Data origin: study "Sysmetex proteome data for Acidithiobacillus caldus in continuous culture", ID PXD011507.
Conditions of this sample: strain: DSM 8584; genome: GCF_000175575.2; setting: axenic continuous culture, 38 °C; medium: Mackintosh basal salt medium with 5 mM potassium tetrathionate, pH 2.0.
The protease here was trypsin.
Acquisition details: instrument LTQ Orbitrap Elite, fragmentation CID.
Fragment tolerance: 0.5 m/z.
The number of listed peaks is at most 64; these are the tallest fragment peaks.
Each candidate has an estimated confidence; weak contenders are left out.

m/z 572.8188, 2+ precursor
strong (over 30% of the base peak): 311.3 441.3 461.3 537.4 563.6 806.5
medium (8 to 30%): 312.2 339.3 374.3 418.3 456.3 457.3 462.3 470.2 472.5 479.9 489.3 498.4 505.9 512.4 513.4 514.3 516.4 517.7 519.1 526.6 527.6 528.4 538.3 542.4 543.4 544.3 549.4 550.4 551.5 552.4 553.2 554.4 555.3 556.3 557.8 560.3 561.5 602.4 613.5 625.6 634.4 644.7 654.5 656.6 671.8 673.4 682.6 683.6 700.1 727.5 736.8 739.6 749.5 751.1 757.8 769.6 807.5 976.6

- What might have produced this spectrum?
  APGIGFLAGWR
Estimated confidence: very high

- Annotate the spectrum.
  a4	311.3
b4	339.3
y3	418.3
y4	489.3
y10 2+	537.4
precursor-H2O 2+	563.6
y5	602.4
b8	727.5
y6	749.5
y7	806.5
y7 13C	807.5
y9	976.6